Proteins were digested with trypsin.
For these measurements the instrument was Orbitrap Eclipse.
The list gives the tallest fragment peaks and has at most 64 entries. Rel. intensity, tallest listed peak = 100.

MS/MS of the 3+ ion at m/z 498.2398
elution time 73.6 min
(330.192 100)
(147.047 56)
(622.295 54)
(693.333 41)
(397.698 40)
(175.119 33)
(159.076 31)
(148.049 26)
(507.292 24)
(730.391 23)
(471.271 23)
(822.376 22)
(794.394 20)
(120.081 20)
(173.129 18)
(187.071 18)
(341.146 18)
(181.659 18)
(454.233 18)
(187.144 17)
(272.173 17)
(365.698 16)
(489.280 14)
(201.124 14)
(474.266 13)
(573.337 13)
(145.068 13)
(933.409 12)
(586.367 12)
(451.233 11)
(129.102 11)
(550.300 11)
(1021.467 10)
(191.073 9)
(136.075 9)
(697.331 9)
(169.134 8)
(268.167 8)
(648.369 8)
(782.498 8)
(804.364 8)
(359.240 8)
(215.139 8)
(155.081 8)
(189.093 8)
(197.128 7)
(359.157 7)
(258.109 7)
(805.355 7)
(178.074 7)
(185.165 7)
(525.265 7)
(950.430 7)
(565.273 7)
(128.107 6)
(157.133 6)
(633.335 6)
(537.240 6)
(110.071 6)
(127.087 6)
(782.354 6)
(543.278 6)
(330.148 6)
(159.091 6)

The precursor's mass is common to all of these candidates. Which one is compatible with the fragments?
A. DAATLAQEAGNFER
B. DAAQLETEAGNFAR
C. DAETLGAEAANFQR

Option A, DAATLAQEAGNFER.

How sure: confident, 99%
Fragment ions: 175.12 -> y1+; 451.23 -> y3+; 565.27 -> y4+; 622.30 -> y5+; 693.33 -> y6+; 822.38 -> y7+; 950.43 -> y8+; 1021.47 -> y9+; 187.07 -> b2+; 258.11 -> b3+; 359.16 -> b4+; 543.28 -> b6+; 804.36 -> y7-H2O+; 805.36 -> y7-NH3+; 933.41 -> y8-NH3+; 341.15 -> b4-H2O+; 454.23 -> b5-H2O+; 525.27 -> b6-H2O+; 159.08 -> a2+; 120.08 -> imm F